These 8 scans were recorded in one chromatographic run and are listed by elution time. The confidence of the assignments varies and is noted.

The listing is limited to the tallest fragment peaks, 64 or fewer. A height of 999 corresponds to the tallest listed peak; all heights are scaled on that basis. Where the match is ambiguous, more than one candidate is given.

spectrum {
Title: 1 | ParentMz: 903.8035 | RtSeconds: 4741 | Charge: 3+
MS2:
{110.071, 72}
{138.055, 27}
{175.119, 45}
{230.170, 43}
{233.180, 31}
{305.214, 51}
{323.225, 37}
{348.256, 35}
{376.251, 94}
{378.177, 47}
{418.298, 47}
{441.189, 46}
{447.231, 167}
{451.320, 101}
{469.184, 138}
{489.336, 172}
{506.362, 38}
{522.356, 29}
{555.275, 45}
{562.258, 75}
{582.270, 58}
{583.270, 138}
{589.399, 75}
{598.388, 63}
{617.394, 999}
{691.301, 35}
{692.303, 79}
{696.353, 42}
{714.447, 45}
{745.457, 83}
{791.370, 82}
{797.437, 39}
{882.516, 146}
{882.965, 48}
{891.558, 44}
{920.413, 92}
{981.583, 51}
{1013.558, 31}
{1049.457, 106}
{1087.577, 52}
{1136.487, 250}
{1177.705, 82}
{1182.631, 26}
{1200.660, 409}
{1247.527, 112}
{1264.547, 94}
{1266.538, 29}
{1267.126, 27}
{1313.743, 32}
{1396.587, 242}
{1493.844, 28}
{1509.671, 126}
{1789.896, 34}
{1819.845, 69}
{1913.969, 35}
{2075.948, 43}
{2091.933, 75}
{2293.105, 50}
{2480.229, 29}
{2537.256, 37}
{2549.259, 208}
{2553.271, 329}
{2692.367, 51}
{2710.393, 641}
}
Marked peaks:
110.071	Imm-H
305.214	tag ion
418.298	b1
451.320	y1
797.437	y4-H2O
1013.558	b6
ID: [+304.2071]-LTHDIELTLDYEM[+15.9949]YNSK[+304.2071]
Confidence in the match: 60%
Looks chimeric with: [+304.2071]-ALQPPC[+57.0215]NLLMQSEEVEDSGGAR (3+, m/z 902.45): y1 175.119, y5 447.231, b2 489.336, y6 562.258, b3 617.394, y7 691.301, b4 714.447

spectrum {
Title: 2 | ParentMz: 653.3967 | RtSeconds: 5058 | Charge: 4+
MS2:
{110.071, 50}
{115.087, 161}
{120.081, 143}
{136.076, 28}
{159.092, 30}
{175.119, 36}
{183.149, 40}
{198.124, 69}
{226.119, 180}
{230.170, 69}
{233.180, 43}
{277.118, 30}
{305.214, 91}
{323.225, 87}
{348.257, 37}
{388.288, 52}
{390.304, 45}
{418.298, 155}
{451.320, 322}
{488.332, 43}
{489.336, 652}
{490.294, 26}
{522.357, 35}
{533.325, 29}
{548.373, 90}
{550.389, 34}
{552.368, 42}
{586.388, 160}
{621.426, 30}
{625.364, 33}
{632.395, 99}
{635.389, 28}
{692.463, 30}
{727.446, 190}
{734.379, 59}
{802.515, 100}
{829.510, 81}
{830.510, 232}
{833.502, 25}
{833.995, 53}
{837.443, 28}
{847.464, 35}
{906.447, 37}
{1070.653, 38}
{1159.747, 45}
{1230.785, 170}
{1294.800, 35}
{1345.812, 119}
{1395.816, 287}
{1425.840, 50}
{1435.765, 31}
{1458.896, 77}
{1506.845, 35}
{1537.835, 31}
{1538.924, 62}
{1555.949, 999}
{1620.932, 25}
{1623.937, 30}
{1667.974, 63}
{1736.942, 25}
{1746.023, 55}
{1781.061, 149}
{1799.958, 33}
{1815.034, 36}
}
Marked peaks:
120.081	Imm-F
175.119	y1
198.124	internal PQ-CO
226.119	internal PQ
305.214	tag ion
390.304	a1
418.298	b1
489.336	b2
586.388	b3
727.446	y6
802.515	a5
829.510	internal PLDAK[+304.2071]
830.510	b5
833.502	y12-H2O++
833.995	y12-NH3++
1159.747	y7
1230.785	y8
1345.812	y9
1458.896	y10
1538.924	y11-NH3
1555.949	y11
1781.061	y13
ID: [+304.2071]-IAPPFPQPLDAK[+304.2071]PLLTQR
Confidence in the match: 99%
PTMs: a TMTpro tag on the N-terminus and a TMTpro tag on K12
Precursor error: +0.9 ppm
Explained intensity: 61%

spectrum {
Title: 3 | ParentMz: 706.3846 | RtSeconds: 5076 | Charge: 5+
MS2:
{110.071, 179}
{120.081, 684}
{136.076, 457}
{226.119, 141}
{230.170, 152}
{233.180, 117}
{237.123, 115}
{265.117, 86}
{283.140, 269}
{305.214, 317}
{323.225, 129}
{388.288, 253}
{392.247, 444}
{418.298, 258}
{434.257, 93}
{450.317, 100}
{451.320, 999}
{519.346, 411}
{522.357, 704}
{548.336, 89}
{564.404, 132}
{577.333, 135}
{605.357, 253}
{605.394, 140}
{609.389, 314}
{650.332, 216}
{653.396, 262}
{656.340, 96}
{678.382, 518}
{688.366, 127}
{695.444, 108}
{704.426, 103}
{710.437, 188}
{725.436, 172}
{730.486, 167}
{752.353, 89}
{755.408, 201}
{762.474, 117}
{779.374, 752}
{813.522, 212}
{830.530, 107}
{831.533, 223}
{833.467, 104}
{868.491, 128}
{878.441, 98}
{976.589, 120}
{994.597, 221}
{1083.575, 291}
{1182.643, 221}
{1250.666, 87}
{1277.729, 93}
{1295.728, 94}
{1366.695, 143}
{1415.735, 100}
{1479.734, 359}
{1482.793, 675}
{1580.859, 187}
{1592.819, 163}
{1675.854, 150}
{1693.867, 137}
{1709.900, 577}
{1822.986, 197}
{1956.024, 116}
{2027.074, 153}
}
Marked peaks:
120.081	Imm-F
136.076	Imm-Y
305.214	tag ion
434.257	b1
451.320	y1
522.357	y2
605.357	internal GDK[+304.2071]
609.389	y3
650.332	b3
704.426	internal VGDK[+304.2071]
710.437	y4
779.374	b4
878.441	b5
1482.793	b8
1693.867	b10-NH3
ID: [+304.2071]-ESEEVGDK[+304.2071]VELFGLGVTYEQTSAK[+304.2071]
Confidence in the match: 90%
PTMs: a TMTpro tag on the N-terminus, a TMTpro tag on K8 and a TMTpro tag on K24
Precursor error: +0.0 ppm
Explained intensity: 40%

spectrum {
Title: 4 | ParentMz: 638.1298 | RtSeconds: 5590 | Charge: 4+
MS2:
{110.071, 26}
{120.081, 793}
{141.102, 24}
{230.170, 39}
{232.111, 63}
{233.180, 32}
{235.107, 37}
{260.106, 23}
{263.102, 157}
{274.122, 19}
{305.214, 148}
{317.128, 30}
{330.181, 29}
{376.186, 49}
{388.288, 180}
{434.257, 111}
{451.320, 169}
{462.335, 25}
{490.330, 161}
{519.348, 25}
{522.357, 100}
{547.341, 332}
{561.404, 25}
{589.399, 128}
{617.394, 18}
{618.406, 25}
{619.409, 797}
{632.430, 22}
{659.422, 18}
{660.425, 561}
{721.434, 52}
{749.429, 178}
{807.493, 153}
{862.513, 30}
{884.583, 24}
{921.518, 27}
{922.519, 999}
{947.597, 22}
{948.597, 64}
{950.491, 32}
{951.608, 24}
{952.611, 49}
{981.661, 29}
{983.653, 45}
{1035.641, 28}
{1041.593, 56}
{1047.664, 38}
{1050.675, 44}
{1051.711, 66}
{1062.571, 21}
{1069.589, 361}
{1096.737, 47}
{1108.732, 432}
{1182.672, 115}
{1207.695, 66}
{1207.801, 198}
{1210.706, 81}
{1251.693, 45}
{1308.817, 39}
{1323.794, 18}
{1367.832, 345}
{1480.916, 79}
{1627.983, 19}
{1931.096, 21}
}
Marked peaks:
120.081	Imm-F
232.111	internal C[+57.0215]V-CO
235.107	internal FD-CO
260.106	internal C[+57.0215]V
263.102	internal FD
274.122	internal LC[+57.0215]
305.214	tag ion
317.128	internal C[+57.0215]VG
376.186	internal IFD
434.257	b1
451.320	y1
462.335	internal GK[+304.2071]-CO
490.330	internal GK[+304.2071]
519.348	a2
522.357	y2
547.341	b2
589.399	internal VGK[+304.2071]
619.409	y3
632.430	a3
660.425	b3
749.429	internal C[+57.0215]VGK[+304.2071]
807.493	b4
922.519	b5
1041.593	a6
1051.711	y4
1069.589	b6
1108.732	y5
1182.672	b7
1207.801	y6
1367.832	y7
1480.916	y8
1627.983	y9
1931.096	b11
ID: [+304.2071]-EIIFDFLC[+57.0215]VGK[+304.2071]PAK[+304.2071]
Confidence in the match: 99%
PTMs: a TMTpro tag on the N-terminus, carbamidomethylation on C8, a TMTpro tag on K11 and a TMTpro tag on K14
Precursor error: -0.3 ppm
Explained intensity: 84%

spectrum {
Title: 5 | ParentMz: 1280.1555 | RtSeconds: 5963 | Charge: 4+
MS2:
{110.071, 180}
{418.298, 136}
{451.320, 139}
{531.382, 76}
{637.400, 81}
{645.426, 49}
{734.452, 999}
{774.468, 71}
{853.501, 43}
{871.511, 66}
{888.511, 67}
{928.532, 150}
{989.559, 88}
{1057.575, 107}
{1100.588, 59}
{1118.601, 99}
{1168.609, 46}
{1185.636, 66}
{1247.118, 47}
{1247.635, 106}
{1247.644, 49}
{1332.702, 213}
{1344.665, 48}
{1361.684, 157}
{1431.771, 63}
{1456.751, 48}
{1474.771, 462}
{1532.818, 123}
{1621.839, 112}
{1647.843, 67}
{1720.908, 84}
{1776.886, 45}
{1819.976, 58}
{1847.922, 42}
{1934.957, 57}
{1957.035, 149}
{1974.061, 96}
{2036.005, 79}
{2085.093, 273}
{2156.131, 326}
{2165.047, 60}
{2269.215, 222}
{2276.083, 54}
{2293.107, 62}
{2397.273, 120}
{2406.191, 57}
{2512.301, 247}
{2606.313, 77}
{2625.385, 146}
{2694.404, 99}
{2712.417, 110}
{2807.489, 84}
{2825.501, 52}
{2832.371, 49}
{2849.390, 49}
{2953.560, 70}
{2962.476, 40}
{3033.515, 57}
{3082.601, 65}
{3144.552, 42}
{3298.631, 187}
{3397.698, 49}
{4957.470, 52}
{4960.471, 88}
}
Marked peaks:
110.071	Imm-H
418.298	b1
451.320	y1
531.382	b2
637.400	y2
645.426	b3
734.452	y3
774.468	b4
853.501	y4-H2O
871.511	y4
888.511	b5
928.532	y5
989.559	b6
1057.575	y6
1100.588	b7-H2O
1118.601	b7
1168.609	y7-NH3
1185.636	y7
1247.118	y19++
1247.644	b8
1332.702	y8
1344.665	b9-NH3
1361.684	b9
1431.771	y9
1456.751	b10-H2O
1474.771	b10
1532.818	y10
1621.839	b11
1647.843	y11
1720.908	b12
1776.886	y12
1819.976	b13
1847.922	y13
1934.957	y14
1957.035	b14
2036.005	y15
2085.093	b15
2156.131	b16
2165.047	y16
2269.215	b17
2276.083	y17-NH3
2293.107	y17
2397.273	b18
2406.191	y18
2512.301	b19
2606.313	y20
2625.385	b20
2694.404	b21-H2O
2712.417	b21
2807.489	b22-H2O
2825.501	b22
2832.371	y22-NH3
2849.390	y22
2953.560	b23
2962.476	y23
3033.515	y24
3082.601	b24
3144.552	y25-NH3
3298.631	y26
3397.698	y27
ID: [+304.2071]-ILNENTEENLFVVHQAIQDLSLQETSAEDTVFQEGHPWK[+304.2071]
Confidence in the match: 99%
PTMs: a TMTpro tag on the N-terminus and a TMTpro tag on K39
Precursor error: +0.3 ppm
Explained intensity: 95%

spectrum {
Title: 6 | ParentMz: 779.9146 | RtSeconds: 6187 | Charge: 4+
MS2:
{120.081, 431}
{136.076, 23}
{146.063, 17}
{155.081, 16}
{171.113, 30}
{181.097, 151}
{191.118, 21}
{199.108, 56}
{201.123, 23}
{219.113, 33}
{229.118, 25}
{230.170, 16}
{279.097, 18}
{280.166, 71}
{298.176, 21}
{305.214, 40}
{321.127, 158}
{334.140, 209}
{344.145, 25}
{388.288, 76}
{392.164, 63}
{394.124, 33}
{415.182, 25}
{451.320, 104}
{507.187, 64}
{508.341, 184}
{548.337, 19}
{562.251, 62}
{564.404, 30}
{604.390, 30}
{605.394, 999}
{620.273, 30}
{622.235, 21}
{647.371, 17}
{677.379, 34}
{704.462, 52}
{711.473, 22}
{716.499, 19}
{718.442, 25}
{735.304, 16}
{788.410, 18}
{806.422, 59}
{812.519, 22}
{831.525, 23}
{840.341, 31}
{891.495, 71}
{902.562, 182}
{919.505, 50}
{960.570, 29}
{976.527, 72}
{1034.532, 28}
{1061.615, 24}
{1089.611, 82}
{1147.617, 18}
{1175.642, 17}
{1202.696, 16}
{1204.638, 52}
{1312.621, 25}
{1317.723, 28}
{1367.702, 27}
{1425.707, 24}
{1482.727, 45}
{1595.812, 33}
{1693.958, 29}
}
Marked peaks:
120.081	Imm-F
136.076	Imm-Y
146.063	a1
155.081	internal PG
171.113	internal LG
181.097	internal PT-H2O
191.118	internal FA-CO
199.108	internal PT
201.123	internal TV
219.113	internal FA
229.118	internal DL
279.097	internal DY
280.166	internal PTV-H2O
298.176	internal PTV
305.214	tag ion
321.127	b2
334.140	internal FAD
344.145	internal DLD
392.164	b3
394.124	internal DYD
415.182	internal ADLD
451.320	y1
507.187	b4
508.341	y2
548.337	internal DK[+304.2071]
605.394	y3
620.273	b5
677.379	internal EDK[+304.2071]
704.462	y4
716.499	internal K[+304.2071]LGI
718.442	internal DK[+304.2071]LG
735.304	b6
806.422	internal EEDK[+304.2071]
902.562	y6
ID: [+42.0106]-MFADLDYDIEEDK[+304.2071]LGIPTVPGK[+304.2071]
Confidence in the match: 90%
PTMs: acetylation on the N-terminus, a TMTpro tag on K13 and a TMTpro tag on K22
Precursor error: +0.3 ppm
Explained intensity: 76%
Looks chimeric with: [+304.2071]-VNEMIIGGGMAFTFLK[+304.2071] (3+, m/z 779.44): y2 564.404, b3 647.371, y3 711.473, y4 812.519, b5 891.495, b9 1175.642

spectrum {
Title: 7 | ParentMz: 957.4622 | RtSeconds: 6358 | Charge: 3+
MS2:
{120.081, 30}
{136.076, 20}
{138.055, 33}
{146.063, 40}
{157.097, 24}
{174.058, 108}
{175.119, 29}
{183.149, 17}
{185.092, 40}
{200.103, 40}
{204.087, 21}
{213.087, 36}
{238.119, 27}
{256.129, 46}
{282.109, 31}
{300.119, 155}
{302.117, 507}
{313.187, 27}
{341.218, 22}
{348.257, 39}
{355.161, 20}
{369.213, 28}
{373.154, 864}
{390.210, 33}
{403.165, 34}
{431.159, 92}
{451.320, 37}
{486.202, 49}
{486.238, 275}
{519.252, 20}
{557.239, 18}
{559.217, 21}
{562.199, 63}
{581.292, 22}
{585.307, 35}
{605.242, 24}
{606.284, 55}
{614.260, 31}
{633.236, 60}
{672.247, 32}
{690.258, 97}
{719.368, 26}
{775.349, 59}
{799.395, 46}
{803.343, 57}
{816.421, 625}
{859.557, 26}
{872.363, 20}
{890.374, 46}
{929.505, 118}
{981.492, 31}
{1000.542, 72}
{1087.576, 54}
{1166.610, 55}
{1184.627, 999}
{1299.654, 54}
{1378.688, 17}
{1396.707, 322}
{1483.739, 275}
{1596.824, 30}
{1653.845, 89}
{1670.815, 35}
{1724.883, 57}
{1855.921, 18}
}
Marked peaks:
146.063	a1
157.097	internal PS-CO
174.058	b1
175.119	y1
185.092	internal PS
200.103	internal QA
213.087	internal PD
238.119	internal PSA-H2O
256.129	internal PSA
282.109	internal PSD-H2O
300.119	internal PSD
302.117	b2
313.187	internal QAL
369.213	internal PSAL
373.154	b3
390.210	y3
431.159	internal PSDM
486.238	b4
519.252	y4
562.199	internal PSDMM
581.292	internal PDPSAL
585.307	b5
606.284	y5
633.236	internal PSDMMA
719.368	y6
799.395	y7-NH3
816.421	y7
929.505	y8
1000.542	y9
1087.576	y10
1166.610	y11-H2O
1184.627	y11
1299.654	y12
1378.688	y13-H2O
1396.707	y13
1483.739	y14
1596.824	y15
1653.845	y16
1724.883	y17
1855.921	y18
ID: [+42.0106]-MQALVPSDMMAGISPDPSALPLSEQSR
Confidence in the match: 99%
PTMs: acetylation on the N-terminus
Precursor error: -0.4 ppm
Explained intensity: 87%

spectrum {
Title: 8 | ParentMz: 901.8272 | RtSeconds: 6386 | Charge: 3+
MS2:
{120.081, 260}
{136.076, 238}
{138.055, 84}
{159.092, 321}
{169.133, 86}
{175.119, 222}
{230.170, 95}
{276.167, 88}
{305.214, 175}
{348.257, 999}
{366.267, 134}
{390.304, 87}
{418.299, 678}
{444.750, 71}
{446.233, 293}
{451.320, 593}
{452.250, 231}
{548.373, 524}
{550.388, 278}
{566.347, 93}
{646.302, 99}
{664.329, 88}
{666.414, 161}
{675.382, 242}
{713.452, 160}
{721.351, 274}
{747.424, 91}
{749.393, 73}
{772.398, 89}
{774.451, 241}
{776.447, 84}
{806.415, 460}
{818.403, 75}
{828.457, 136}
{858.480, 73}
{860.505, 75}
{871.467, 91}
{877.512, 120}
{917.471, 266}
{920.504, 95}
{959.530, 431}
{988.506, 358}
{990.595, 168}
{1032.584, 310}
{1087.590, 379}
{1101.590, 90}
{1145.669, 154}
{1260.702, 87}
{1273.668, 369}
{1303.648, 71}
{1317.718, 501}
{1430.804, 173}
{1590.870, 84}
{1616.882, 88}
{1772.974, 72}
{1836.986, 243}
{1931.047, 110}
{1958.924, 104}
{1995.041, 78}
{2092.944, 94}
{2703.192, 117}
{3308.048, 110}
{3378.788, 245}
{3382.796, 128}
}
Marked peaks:
120.081	Imm-F
159.092	Imm-W
175.119	y1
305.214	tag ion
390.304	a1
418.299	b1
675.382	b3
749.393	y6
774.451	b4
806.415	y7
871.467	b5-NH3
959.530	b6
1032.584	y9
1087.590	b7
1145.669	y10
1260.702	y11
1273.668	b8
1317.718	y12
1430.804	y13
1616.882	y14
ID: [+304.2071]-IPC[+57.0215]VNAQWLGDILLGNFEALR
Confidence in the match: 99%
PTMs: a TMTpro tag on the N-terminus and carbamidomethylation on C3
Precursor error: +2.2 ppm
Explained intensity: 41%

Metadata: The biological source of the sample is Rattus norvegicus. Conditions of this sample: material: hippocampus; time: aged (70 weeks old at start); tmt mix: ethanol gavage and water gavage rats; fraction: 22. Cleavage enzyme: trypsin. Instrument: Q Exactive HF.